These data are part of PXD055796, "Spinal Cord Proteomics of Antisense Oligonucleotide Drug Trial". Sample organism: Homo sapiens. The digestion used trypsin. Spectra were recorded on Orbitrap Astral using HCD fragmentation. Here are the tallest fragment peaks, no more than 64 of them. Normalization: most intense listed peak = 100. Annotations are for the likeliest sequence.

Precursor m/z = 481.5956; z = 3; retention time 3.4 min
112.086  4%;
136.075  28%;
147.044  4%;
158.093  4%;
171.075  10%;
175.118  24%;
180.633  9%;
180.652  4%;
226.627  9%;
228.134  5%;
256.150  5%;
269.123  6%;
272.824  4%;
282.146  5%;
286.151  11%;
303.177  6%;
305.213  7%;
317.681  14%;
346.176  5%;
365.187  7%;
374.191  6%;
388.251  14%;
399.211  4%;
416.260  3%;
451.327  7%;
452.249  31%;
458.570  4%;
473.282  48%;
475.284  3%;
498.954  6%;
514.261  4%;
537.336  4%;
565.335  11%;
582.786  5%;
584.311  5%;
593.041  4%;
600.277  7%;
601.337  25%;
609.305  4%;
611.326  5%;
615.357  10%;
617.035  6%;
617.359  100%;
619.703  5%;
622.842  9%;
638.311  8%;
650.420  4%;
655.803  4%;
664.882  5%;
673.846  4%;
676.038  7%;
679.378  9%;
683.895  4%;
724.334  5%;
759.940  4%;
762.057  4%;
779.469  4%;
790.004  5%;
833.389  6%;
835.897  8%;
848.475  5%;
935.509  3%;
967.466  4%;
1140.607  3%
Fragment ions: y1 at 175.118, y2 at 303.177, y3 at 416.260, y4 at 473.282, y5 at 601.337, b1 at 452.249, b2 at 565.335, b3 at 679.378, b7 at 1140.607, y1-NH3 at 158.093, y2-NH3 at 286.151, y5-NH3 at 584.311, y6-NH3^2+ at 374.191, a2 at 537.336, R-NH3 immonium at 112.086, Y immonium at 136.075, tag ion at 305.213
Peptide matches:
- (tmtpro)-M(ox)LNYQGLQR, confident
Mods: a TMTpro tag on the N-terminus and oxidation on M1; Error: -1.6 ppm; Matched intensity: 39%; From protein: Galactocerebrosidase (GALC, P54803); Protein positions: 212-220; Organism: Homo sapiens; Measured neutral mass: 1441.765 Da; Order not shown by the fragments: none